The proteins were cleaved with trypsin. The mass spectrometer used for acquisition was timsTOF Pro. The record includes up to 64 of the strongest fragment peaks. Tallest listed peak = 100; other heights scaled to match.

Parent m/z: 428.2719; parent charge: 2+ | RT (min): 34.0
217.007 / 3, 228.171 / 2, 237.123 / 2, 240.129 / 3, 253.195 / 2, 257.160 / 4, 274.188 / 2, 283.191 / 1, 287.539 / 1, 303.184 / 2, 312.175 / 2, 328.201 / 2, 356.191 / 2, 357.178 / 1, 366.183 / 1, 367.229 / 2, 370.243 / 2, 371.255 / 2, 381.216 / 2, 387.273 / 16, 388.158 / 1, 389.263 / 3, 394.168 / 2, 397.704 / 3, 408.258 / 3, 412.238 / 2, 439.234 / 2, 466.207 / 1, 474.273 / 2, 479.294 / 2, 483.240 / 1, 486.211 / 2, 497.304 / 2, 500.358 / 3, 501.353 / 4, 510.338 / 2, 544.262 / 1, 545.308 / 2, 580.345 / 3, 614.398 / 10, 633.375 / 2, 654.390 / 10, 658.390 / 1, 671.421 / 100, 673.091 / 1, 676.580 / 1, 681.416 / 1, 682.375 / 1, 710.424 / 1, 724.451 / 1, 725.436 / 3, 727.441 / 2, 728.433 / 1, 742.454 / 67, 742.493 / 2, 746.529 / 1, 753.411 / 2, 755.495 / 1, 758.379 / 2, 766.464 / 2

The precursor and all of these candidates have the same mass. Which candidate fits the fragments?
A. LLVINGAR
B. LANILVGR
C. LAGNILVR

LAGNILVR, listed as C. In terms of matched b and y ions, the counts are 3 for A, 3 for B and 8 for C.

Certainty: 99%
Peak labels:
274.188: y2
387.273: y3
500.358: y4
614.398: y5
671.421: y6
742.454: y7
356.191: b4
681.416: b7
257.160: y2-17
370.243: y3-17
654.390: y6-17
725.436: y7-17
328.201: a4